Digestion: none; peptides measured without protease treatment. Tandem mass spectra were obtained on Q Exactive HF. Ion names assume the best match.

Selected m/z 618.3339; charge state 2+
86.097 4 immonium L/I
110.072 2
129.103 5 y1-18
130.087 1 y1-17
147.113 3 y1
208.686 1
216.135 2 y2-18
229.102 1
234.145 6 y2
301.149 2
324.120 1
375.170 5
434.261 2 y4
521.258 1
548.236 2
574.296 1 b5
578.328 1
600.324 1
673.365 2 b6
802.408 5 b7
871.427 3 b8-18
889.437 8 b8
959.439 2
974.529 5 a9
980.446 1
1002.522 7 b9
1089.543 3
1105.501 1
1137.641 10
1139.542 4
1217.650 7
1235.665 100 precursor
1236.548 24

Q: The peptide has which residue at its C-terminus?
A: Residue: lysine (K).

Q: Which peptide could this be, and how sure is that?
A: {"RTQSTVESLSK": "very high"}

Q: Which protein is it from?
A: Glycerol kinase 3 (GK3, Q14409), residues 118 to 128 (other genes whose proteins hold it: 1).

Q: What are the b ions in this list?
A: b5, b6, b7, b8 and b9.

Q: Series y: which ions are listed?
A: y1, y2 and y4.

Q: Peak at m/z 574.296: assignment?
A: Assignment for m/z 574.296: b5, i.e. the first 5 residues (RTQST), charge 1+.